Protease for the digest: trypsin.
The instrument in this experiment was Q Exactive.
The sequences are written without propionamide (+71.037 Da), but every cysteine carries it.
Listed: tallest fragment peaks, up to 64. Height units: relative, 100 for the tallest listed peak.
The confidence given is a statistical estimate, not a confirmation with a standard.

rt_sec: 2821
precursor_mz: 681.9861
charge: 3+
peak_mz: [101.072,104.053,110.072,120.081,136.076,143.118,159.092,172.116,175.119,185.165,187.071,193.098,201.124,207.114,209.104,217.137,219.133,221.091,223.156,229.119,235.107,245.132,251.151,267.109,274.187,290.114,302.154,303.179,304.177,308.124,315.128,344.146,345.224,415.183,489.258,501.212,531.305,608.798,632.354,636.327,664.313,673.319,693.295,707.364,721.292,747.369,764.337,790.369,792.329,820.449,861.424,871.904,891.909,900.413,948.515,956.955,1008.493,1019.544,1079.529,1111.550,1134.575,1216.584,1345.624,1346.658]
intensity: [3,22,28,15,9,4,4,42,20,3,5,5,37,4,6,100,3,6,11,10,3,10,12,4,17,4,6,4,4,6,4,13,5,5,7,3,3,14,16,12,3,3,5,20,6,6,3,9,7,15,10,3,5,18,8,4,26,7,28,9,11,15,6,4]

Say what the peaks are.
175.12: y1 | 274.19: y2 | 345.22: y3 | 531.31: y4 | 632.35: y5 | 861.42: y7 | 1008.49: y8 | 1079.53: y9 | 1216.58: y10 | 608.80: y10²⁺ | 1345.62: y11 | 673.32: y11²⁺ | 790.37: y13²⁺ | 871.90: y14²⁺ | 900.41: y15²⁺ | 956.96: y16²⁺ | 245.13: b2 | 302.15: b3 | 664.31: y11-H2O²⁺ | 217.14: a2 | 193.10: int(GY-CO) | 207.11: int(SF-CO) | 209.10: int(HA) | 221.09: int(GY) | 235.11: int(SF) | 267.11: int(EH) | 290.11: int(GYS-H2O) | 308.12: int(GYS) | 501.21: int(SFEH) | 104.05: imm M | 110.07: imm H | 120.08: imm F | 136.08: imm Y | 159.09: imm W

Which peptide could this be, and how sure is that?
MIGYSFEHAFNDTWAVR
Reliability: high

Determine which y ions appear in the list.
y1, y2, y3, y4, y5, y7, y8, y9, y10, y11, y13, y14, y15 and y16.

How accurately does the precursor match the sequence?
Error +2.7 ppm vs. calculated m/z 681.9842.